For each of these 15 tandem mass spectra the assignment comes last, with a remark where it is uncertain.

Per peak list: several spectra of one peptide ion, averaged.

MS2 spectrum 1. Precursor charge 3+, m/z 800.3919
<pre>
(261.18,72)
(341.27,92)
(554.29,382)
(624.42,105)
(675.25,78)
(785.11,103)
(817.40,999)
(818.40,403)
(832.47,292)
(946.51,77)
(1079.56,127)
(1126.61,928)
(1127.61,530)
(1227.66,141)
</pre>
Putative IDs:
1. Q(pyro)ELEAFIEQTTPVLPASEEER 0.90
PTMs: cyclisation to pyroglutamate on Q1 | Theoretical neutral mass: 2398.1540 Da | Share of listed intensity explained: 78% | Species: Escherichia coli
Peak annotations: 554.29 -> b5, 817.40 -> y7, 818.40 -> y7 isotope, 1126.61 -> y10, 1127.61 -> y10 isotope, 1227.66 -> y11

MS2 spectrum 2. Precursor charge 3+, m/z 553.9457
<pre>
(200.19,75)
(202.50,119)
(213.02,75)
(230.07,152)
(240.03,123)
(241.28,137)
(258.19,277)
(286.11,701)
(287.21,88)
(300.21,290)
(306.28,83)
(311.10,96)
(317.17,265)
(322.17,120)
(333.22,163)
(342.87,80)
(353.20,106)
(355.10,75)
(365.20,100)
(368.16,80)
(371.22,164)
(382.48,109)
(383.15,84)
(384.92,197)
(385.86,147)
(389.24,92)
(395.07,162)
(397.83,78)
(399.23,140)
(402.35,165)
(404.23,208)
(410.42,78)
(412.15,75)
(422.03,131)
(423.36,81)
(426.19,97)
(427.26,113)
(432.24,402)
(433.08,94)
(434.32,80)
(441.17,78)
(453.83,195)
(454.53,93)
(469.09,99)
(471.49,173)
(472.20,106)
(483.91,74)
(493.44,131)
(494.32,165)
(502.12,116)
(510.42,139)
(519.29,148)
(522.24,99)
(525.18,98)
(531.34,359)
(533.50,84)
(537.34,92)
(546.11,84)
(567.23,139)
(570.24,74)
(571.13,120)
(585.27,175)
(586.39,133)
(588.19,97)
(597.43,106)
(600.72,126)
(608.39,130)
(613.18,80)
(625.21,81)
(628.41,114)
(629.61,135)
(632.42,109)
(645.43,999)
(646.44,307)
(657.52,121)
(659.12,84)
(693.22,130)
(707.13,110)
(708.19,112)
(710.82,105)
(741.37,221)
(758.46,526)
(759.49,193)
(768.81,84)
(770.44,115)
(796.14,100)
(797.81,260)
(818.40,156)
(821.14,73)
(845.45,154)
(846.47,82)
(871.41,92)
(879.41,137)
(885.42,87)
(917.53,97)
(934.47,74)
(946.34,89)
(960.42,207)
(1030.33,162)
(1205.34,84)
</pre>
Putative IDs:
1. N(deam)GLLWDN(deam)SLNVDGIK 0.85
2. N(deam)GLLWDNSLN(deam)VDGIK 0.15
These differ only in where the modification sits.
PTMs: deamidation on N1 and deamidation on N7 | Theoretical neutral mass: 1658.8152 Da | Share of listed intensity explained: 35% | Species: Escherichia coli
Peak annotations (first sequence): 200.19 -> b4++, 286.11 -> b3, 300.21 -> y3-NH3, 317.17 -> y3, 399.23 -> b4, 423.36 -> y8++, 432.24 -> y4, 433.08 -> y4 isotope, 531.34 -> y5, 567.23 -> b5-H2O, 585.27 -> b5, 645.43 -> y6, 646.44 -> y6 isotope, 758.46 -> y7, 759.49 -> y7 isotope, 845.45 -> y8, 846.47 -> y8 isotope, 960.42 -> y9

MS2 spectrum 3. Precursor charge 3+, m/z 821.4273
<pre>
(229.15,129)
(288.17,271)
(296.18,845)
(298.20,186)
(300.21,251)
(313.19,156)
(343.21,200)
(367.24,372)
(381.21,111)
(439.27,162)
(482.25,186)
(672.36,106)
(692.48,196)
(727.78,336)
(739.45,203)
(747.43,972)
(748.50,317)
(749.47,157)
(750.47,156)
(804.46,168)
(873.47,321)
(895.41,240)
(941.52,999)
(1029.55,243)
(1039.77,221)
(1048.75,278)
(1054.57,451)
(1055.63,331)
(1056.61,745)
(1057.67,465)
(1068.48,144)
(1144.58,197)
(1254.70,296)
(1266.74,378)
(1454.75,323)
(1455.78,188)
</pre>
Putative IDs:
1. Q(pyro)ALADDNLALAESLLGHPFAISGR 0.90
PTMs: cyclisation to pyroglutamate on Q1 | Theoretical neutral mass: 2461.2601 Da | Share of listed intensity explained: 60% | Species: Escherichia coli
Peak annotations: 296.18 -> b3, 367.24 -> b4, 482.25 -> b5, 692.48 -> y13++, 727.78 -> y14++, 747.43 -> y7, 748.50 -> y7 isotope, 895.41 -> b9, 941.52 -> y9, 1039.77 -> y20-H2O++, 1048.75 -> y20++, 1054.57 -> y10, 1055.63 -> y10 isotope, 1144.58 -> b23++, 1254.70 -> y12, 1454.75 -> y14, 1455.78 -> y14 isotope

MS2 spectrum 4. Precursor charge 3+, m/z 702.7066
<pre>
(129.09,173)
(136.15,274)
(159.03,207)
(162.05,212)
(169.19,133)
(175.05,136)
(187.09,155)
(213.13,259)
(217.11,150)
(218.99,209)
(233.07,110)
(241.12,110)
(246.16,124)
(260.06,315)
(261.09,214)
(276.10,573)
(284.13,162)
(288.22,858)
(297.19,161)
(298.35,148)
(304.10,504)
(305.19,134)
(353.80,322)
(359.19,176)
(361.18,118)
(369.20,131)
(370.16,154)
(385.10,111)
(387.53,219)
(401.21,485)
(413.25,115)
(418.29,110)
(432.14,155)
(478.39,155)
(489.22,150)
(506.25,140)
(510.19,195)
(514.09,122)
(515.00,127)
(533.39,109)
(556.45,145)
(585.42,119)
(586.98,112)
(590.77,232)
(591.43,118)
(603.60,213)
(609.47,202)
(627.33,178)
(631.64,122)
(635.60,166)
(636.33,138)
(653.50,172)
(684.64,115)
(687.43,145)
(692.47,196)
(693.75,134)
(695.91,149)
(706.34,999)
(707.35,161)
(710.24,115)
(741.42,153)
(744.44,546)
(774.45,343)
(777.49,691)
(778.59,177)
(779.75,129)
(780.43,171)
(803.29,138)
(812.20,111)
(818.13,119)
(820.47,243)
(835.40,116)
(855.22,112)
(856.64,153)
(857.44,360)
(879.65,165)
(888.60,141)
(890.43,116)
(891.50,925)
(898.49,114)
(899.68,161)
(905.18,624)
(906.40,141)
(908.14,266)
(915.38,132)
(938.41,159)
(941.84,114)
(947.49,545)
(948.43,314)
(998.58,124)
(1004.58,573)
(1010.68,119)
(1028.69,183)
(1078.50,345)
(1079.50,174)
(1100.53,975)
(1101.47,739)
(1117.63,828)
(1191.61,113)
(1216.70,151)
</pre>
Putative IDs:
1. AFASVGVDPALMGIAPVYATR 0.99
PTMs: none | Theoretical neutral mass: 2105.0979 Da | Share of listed intensity explained: 23% | Species: Escherichia coli
Peak annotations: 136.15 -> immonium Y, 175.05 -> y1, 218.99 -> b2, 276.10 -> y2, 353.80 -> y6++, 510.19 -> y4, 515.00 -> b11++, 706.34 -> y6, 707.35 -> y6 isotope, 777.49 -> y7, 778.59 -> y7 isotope, 890.43 -> y8, 915.38 -> b10, 947.49 -> y9, 948.43 -> y9 isotope, 1078.50 -> y10, 1079.50 -> y10 isotope, 1191.61 -> y11

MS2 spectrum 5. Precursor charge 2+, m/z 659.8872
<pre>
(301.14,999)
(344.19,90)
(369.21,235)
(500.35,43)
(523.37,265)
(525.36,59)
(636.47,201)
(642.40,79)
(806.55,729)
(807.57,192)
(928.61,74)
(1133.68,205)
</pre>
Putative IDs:
1. ANDIVVALL(+6)QEK 0.90
PTMs: a heavy SILAC label on L9 | Theoretical neutral mass: 1317.7599 Da | Share of listed intensity explained: 82% | Species: Escherichia coli
Peak annotations: 301.14 -> b3, 523.37 -> y4, 636.47 -> y5, 806.55 -> y7, 807.57 -> y7 isotope, 1133.68 -> y10

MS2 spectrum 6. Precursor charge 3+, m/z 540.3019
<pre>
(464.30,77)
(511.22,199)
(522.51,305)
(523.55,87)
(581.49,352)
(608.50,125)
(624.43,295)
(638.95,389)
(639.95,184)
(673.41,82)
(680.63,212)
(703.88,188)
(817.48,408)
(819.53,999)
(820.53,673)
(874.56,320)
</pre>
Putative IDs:
1. LTQDSSLLHQHVLK 0.90
PTMs: none | Theoretical neutral mass: 1617.8839 Da | Share of listed intensity explained: 32% | Species: Escherichia coli
Peak annotations: 581.49 -> y10++, 624.43 -> y5, 638.95 -> y11++, 680.63 -> b12++, 874.56 -> y7

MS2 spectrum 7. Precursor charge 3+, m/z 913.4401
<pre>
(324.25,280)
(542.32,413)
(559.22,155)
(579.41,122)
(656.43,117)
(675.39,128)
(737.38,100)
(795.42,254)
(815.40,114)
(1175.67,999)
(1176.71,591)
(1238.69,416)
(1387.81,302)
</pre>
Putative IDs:
1. Q(pyro)VLFALSSDDGDQGFPGNLGATVQYR 0.60
Peak annotations: 324.25 -> b3, 542.32 -> b5, 559.22 -> b11++, 579.41 -> y11-H2O++, 737.38 -> y6, 1175.67 -> y11, 1176.71 -> y11 isotope

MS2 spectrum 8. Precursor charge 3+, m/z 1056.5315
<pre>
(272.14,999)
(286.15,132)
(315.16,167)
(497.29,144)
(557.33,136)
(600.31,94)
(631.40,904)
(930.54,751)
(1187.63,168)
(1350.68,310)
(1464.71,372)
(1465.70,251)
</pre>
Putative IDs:
1. AEAAELEVDELKSQL(+6)ADYQQALDVQQTR 0.60
Peak annotations: 272.14 -> b3, 315.16 -> a4, 557.33 -> a6, 631.40 -> y5, 930.54 -> y8, 1464.71 -> y12, 1465.70 -> y12 isotope

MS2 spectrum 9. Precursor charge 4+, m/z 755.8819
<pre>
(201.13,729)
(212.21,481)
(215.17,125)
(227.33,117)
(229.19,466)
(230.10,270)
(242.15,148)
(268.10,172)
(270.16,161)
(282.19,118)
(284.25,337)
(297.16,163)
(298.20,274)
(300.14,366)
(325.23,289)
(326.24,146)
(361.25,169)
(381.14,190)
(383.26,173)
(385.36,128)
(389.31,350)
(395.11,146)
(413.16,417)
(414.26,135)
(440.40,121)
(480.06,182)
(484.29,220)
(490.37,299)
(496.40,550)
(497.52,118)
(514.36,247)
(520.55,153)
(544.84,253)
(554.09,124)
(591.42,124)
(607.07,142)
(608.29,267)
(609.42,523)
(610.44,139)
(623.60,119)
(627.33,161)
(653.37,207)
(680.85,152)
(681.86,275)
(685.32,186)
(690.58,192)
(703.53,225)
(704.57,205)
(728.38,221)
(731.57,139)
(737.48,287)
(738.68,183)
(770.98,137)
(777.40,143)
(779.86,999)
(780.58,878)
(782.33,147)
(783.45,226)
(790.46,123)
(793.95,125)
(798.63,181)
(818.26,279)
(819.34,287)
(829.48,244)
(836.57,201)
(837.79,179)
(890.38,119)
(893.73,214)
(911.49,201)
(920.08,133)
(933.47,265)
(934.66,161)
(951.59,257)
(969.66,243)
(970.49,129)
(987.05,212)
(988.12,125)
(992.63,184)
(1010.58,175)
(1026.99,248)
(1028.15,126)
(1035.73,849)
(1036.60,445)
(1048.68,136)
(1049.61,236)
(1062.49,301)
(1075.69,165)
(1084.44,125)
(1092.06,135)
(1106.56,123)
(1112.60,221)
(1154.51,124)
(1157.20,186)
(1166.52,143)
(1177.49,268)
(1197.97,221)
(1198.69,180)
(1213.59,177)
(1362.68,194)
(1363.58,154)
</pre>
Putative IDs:
1. DIALTIPNLPADEVPVGKDEN(deam)DNVEVSR 0.60
2. DIALTIPNLPADEVPVGKDENDN(deam)VEVSR 0.40
These differ only in where the modification sits.
Species: Escherichia coli
Peak annotations (first sequence): 201.13 -> a2, 229.19 -> b2, 282.19 -> b3-H2O, 300.14 -> b3, 361.25 -> y3, 413.16 -> b4, 414.26 -> b4 isotope, 490.37 -> y4, 514.36 -> b5, 609.42 -> b6-H2O, 610.44 -> b6-H2O isotope, 627.33 -> b6, 703.53 -> y6, 779.86 -> y14++, 780.58 -> b15++, 818.26 -> y7, 829.48 -> y15++, 933.47 -> y8, 934.66 -> y8 isotope, 951.59 -> b9 or y17++, 987.05 -> y18++, 1035.73 -> y19++, 1048.68 -> b10, 1062.49 -> y9, 1092.06 -> y20++, 1177.49 -> y10, 1362.68 -> y12

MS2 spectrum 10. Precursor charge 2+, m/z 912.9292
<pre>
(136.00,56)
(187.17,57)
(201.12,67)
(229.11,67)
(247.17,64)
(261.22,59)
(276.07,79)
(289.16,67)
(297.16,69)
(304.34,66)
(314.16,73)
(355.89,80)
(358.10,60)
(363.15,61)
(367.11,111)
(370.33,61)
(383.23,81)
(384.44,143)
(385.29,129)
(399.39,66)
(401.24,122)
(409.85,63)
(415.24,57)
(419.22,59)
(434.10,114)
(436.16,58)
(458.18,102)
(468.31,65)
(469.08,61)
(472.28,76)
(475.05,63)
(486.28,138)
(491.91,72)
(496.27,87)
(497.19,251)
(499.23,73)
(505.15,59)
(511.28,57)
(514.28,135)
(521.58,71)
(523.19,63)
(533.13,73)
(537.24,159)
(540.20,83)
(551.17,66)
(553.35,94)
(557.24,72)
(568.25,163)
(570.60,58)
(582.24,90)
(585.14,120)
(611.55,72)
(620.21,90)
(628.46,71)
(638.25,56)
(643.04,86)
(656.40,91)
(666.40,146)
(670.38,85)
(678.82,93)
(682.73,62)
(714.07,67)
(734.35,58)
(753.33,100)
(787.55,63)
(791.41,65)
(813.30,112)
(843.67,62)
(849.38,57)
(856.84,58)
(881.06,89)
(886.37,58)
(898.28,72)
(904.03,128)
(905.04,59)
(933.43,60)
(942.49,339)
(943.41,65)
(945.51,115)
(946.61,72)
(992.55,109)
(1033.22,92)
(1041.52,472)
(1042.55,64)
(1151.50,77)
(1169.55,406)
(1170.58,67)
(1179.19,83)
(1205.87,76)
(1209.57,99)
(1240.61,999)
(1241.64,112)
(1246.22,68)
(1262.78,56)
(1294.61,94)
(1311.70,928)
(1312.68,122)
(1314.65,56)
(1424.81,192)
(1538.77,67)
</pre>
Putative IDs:
1. N(deam)GNNLAAQVEFETFNR 0.80
2. NGN(deam)NLAAQVEFETFNR 0.15
These differ only in where the modification sits.
Species: Escherichia coli
Peak annotations (first sequence): 289.16 -> y2, 383.23 -> b4-H2O, 401.24 -> b4, 419.22 -> y3-NH3, 436.16 -> y3, 486.28 -> a5, 496.27 -> b5-H2O, 497.19 -> b5-NH3, 514.28 -> b5, 537.24 -> y4, 557.24 -> a6, 568.25 -> b6-NH3, 628.46 -> a7, 638.25 -> b7-H2O, 656.40 -> b7 or y11++, 666.40 -> y5, 813.30 -> y6, 904.03 -> p-H2O++, 942.49 -> y7, 943.41 -> y7 isotope, 1041.52 -> y8, 1042.55 -> y8 isotope, 1151.50 -> y9-H2O, 1169.55 -> y9, 1170.58 -> y9 isotope, 1240.61 -> y10, 1241.64 -> y10 isotope, 1294.61 -> y11-NH3, 1311.70 -> y11, 1312.68 -> y11 isotope, 1424.81 -> y12, 1538.77 -> y13

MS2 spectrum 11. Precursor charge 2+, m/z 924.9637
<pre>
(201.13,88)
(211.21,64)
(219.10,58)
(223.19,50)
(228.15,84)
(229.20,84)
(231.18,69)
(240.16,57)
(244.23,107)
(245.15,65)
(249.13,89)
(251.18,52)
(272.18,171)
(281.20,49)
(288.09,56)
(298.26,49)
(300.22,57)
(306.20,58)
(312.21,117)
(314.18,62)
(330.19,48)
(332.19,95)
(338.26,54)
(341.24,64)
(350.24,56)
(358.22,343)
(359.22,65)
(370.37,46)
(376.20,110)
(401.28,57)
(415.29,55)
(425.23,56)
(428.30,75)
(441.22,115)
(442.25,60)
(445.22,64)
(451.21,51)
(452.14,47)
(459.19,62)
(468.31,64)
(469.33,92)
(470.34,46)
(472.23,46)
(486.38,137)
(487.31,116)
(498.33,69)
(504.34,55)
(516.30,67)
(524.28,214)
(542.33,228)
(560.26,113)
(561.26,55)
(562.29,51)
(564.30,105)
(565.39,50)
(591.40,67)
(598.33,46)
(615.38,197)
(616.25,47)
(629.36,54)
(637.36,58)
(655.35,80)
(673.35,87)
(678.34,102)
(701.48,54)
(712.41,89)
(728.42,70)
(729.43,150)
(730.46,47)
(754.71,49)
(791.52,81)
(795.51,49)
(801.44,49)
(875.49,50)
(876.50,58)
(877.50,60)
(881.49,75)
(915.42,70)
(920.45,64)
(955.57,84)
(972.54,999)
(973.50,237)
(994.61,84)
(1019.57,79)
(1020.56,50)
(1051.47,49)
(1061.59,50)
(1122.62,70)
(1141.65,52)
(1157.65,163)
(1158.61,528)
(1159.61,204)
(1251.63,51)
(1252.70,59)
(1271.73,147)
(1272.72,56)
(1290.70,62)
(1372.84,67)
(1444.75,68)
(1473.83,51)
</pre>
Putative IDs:
1. EVM(ox)TTLWPFLEQNPK 0.99
PTMs: oxidation on M3 | Theoretical neutral mass: 1847.9128 Da | Share of listed intensity explained: 46% | Species: Escherichia coli
Peak annotations: 201.13 -> a2, 211.21 -> b2-H2O, 229.20 -> b2, 244.23 -> y2, 341.24 -> y3-NH3, 358.22 -> y3, 376.20 -> b3, 459.19 -> b4-H2O, 468.31 -> y4-H2O, 469.33 -> y4-NH3, 486.38 -> y4, 560.26 -> b5-H2O, 561.26 -> b5-H2O isotope, 598.33 -> y5-NH3, 615.38 -> y5, 616.25 -> y5 isotope, 673.35 -> b6-H2O, 728.42 -> y6, 875.49 -> y7, 877.50 -> b7, 955.57 -> y8-NH3, 972.54 -> y8, 973.50 -> y8 isotope, 1141.65 -> y9-NH3, 1158.61 -> y9, 1159.61 -> y9 isotope, 1271.73 -> y10, 1272.72 -> y10 isotope, 1372.84 -> y11

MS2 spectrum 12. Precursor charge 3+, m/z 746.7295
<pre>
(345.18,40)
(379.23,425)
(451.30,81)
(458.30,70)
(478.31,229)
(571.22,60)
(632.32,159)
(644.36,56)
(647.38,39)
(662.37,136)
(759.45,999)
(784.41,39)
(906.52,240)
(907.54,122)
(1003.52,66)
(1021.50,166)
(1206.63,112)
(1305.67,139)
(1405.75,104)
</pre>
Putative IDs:
1. Q(pyro)PIGVTAAITPWNFPAAMITR 0.90
PTMs: cyclisation to pyroglutamate on Q1 | Theoretical neutral mass: 2237.1667 Da | Share of listed intensity explained: 78% | Species: Escherichia coli
Peak annotations: 379.23 -> b4, 478.31 -> b5, 632.32 -> b7-H2O, 644.36 -> y6-H2O, 662.37 -> y6, 759.45 -> y7, 906.52 -> y8, 907.54 -> y8 isotope, 1003.52 -> y9-NH3, 1206.63 -> y10

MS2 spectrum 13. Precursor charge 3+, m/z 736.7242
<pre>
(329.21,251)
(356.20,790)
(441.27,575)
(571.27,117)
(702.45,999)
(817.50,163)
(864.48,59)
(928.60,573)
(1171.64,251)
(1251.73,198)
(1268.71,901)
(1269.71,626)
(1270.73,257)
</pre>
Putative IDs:
1. E(pyro)MLIADGIDPNELLNSLAAVK 0.90
PTMs: cyclisation to pyroglutamate on E1 | Theoretical neutral mass: 2207.1508 Da | Share of listed intensity explained: 87% | Species: Escherichia coli
Peak annotations: 356.20 -> b3, 441.27 -> a4, 571.27 -> y6-NH3, 702.45 -> y7, 928.60 -> y9, 1171.64 -> y11, 1251.73 -> y12-NH3, 1268.71 -> y12, 1269.71 -> y12 isotope

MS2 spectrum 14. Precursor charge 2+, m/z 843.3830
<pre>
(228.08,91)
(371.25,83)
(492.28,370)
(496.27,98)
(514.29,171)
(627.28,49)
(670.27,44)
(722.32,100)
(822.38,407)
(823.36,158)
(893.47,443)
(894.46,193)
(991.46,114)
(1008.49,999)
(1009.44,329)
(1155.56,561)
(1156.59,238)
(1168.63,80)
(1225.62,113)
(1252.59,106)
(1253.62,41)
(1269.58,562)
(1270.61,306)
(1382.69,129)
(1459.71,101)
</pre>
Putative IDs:
1. MATLNFN(deam)ATGGDGYPR 0.90
PTMs: deamidation on N7 | Theoretical neutral mass: 1684.7515 Da | Share of listed intensity explained: 87% | Species: Escherichia coli
Peak annotations: 492.28 -> y4, 514.29 -> b5-NH3, 822.38 -> y8, 823.36 -> y8 isotope, 893.47 -> y9, 894.46 -> y9 isotope, 991.46 -> y10-NH3, 1008.49 -> y10, 1009.44 -> y10 isotope, 1155.56 -> y11, 1156.59 -> y11 isotope, 1252.59 -> y12-NH3, 1253.62 -> y12-NH3 isotope, 1269.58 -> y12, 1270.61 -> y12 isotope, 1382.69 -> y13

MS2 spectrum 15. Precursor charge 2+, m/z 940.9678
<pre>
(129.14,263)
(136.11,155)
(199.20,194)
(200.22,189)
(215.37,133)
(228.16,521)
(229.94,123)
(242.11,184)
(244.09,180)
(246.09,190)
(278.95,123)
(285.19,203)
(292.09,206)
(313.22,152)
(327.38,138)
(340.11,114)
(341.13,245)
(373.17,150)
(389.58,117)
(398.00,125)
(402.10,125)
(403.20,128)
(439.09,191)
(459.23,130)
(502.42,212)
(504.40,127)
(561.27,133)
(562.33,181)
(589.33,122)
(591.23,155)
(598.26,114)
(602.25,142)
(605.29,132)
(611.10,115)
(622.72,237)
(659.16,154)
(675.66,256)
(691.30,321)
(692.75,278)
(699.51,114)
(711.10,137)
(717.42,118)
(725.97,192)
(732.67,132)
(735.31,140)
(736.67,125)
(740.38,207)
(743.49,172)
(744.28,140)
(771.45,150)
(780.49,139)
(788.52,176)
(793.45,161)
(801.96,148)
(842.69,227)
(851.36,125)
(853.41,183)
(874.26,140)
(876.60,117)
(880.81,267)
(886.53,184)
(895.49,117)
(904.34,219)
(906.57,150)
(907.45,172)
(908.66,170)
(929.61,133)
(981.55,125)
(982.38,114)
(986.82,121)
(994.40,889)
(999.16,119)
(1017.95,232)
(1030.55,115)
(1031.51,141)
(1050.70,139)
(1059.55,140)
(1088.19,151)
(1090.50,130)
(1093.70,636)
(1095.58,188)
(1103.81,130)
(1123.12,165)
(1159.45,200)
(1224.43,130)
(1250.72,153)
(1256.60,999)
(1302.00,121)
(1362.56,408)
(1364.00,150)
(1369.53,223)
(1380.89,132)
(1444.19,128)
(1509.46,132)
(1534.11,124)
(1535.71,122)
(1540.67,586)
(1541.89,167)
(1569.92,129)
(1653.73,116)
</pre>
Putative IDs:
1. NIIGNLYVSNGMSAGNTR 0.99
PTMs: none | Theoretical neutral mass: 1879.9210 Da | Share of listed intensity explained: 29% | Species: Escherichia coli
Peak annotations: 136.11 -> immonium Y, 228.16 -> b2, 313.22 -> a3, 341.13 -> b3, 373.17 -> y3-NH3, 605.29 -> y6, 771.45 -> b7-NH3, 788.52 -> b7, 793.45 -> y8, 907.45 -> y9, 994.40 -> y10, 1093.70 -> y11, 1256.60 -> y12, 1369.53 -> y13, 1540.67 -> y15, 1653.73 -> y16

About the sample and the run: organism=Escherichia coli. Fragmentation mode: HCD. Expect fragment mass errors of up to 0.5 m/z.